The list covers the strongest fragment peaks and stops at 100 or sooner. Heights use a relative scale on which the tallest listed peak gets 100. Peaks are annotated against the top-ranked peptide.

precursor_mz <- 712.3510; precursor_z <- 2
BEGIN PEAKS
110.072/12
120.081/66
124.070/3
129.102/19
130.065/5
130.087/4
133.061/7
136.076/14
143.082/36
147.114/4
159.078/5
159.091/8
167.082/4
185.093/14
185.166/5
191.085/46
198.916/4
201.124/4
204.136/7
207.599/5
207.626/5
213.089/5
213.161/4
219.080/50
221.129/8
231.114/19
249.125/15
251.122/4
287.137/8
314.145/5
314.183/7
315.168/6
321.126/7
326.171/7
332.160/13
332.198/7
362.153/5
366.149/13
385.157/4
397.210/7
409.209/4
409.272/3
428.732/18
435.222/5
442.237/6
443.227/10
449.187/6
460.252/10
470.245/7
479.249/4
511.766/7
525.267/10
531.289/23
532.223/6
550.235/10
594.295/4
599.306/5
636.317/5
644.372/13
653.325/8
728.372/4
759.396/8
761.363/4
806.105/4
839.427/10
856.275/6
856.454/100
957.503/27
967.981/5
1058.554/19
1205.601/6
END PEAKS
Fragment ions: immonium F 120.081; y1-H2O 129.102; y1-NH3 130.087; y1 147.114; internal-PD-CO 185.093; a2 191.085; y2 204.136; internal-PD 213.089; b2 219.080; internal-FT-CO 221.129; internal-FT-H2O 231.114; internal-FT 249.125; internal-QQG 314.145; y3-H2O 314.183; y3-NH3 315.168; internal-PDI 326.171; y3 332.198; b3 366.149; internal-PDIA 397.210; y8^2 428.732; y4-NH3 443.227; b4-H2O 449.187; y4 460.252; y9-H2O^2 470.245; y9^2 479.249; internal-PDIAQ 525.267; y5 531.289; b5-H2O 550.235; y11-H2O^2 594.295; y6 644.372; internal-PDIAQQ 653.325; y7 759.396; y8-NH3 839.427; y8 856.454; y9 957.503; y10 1058.554; y11 1205.601
Likeliest peptide: SMFTTPDIAQQGK
Estimated probability: 0.99
Molecular formula: C61H98N16O21S
Error: +4.3 ppm
Share of listed intensity explained: 73%
Backbone bonds with an ion: 11 of 12
Order not fixed by the main ion series: S1-M2

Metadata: The proteins were cleaved with trypsin. The fragmentation method was HCD, and the measurements were made on Q Exactive.